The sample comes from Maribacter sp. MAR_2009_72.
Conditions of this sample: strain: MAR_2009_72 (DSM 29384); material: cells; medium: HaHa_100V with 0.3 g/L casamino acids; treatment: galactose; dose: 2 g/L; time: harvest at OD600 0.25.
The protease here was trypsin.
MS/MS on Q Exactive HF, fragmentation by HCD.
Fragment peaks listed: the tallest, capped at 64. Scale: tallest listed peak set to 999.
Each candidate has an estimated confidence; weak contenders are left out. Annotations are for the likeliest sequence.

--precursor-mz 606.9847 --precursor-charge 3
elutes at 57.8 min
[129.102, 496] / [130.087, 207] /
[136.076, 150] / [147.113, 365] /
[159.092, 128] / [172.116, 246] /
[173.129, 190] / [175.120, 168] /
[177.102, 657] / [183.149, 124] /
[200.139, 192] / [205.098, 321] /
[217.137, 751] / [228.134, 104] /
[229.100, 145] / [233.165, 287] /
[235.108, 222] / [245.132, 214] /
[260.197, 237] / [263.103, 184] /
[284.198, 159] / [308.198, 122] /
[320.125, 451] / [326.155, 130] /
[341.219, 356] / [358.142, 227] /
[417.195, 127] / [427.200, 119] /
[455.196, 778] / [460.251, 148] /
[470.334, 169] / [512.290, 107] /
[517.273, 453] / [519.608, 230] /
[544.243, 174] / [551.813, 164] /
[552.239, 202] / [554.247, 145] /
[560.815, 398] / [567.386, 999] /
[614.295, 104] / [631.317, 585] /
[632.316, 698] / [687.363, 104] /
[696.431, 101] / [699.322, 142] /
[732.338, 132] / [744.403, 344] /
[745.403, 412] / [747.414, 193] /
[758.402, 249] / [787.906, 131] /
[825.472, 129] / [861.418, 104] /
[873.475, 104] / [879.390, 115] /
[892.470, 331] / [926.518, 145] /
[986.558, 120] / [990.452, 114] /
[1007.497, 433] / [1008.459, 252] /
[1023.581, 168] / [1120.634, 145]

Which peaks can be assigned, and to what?
* 147.113 = y1
* 260.197 = y2
* 470.334 = y4
* 567.386 = y5
* 284.198 = y5++
* 696.431 = y6
* 825.472 = y7
* 926.518 = y8
* 1023.581 = y9
* 512.290 = y9++
* 1120.634 = y10
* 560.815 = y10++
* 787.906 = y14++
* 245.132 = b2
* 699.322 = b6
* 129.102 = y1-H2O
* 130.087 = y1-NH3
* 551.813 = y10-H2O++
* 217.137 = a2
* 308.198 = int LPP
* 326.155 = int PPM
* 358.142 = int PME
* 455.196 = int PPME
* 554.247 = int PPTEE

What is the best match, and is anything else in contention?
MLPPMEPPTEEPPIIK - 0.99
Likely interfering peptide: GFDFLNGPSTR (2+, m/z 605.80): y1 175.120, b2 205.098, b3 320.125, y4 460.251, y5 517.273, y6 631.317, y7 744.403